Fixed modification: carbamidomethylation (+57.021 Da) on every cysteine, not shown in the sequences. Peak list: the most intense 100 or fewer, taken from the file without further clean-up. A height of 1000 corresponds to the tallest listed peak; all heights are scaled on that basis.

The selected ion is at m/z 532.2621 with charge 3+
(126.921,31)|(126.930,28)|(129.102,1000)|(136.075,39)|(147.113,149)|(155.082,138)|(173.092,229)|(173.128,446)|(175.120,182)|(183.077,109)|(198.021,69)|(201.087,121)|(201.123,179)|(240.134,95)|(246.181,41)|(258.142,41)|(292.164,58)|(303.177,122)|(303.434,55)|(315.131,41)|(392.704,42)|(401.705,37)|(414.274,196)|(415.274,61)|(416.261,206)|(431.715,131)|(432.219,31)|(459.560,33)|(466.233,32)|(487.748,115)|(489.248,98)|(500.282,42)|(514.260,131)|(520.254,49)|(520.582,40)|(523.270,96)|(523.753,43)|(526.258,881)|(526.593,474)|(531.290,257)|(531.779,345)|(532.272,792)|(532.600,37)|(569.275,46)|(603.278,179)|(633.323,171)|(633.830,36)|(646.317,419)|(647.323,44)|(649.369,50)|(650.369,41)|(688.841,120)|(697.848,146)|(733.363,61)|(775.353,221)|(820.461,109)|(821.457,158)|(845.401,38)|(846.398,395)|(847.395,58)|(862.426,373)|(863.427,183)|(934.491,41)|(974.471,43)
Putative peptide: EAEKYKAEDDLQR
Certainty: 99%
Explained intensity: 48% | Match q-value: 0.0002 | Source protein: Heat shock cognate 71 kDa protein (Hspa8, A0A2B4S907) | Organism: Stylophora pistillata | Observed mass: 1593.764 Da | Order not shown by the fragments: none
Fragment assignments:
- 526.26: p-H2O+++
- 526.59: p-H2O+++ isotope
- 646.32: y5
- 846.40: y7
- 173.09: a2
- 775.35: y6
- 416.26: y3
- 175.12: y1
- 603.28: b5-H2O
- 633.32: y10++
- 697.85: y11++
- 514.26: y4-NH3
- 303.18: y2
- 201.09: b2
- 688.84: y11-H2O++
- 487.75: y8++
- 183.08: b2-H2O
- 489.25: y12+++
- 240.13: internal EK-H2O
- 733.36: y12++
- 292.16: internal KY
- 847.40: y7 isotope
- 569.28: y9++
- 647.32: y5 isotope
- 974.47: y8
- 523.75: b9-H2O++
- 258.14: internal EK
- 136.08: imm Y
- 401.71: b7-H2O++
- 633.83: y10++ isotope
- 466.23: b8-H2O++

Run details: The material is from Stylophora pistillata. Recorded for this sample: material: whole body tissue; treatment: seawater pCO2 ~940 ppm; time: 62 days; medium: seawater at 28 C; method: Q Exactive HF, label-free. Protease for the digest: trypsin. How were the ions fragmented? By HCD.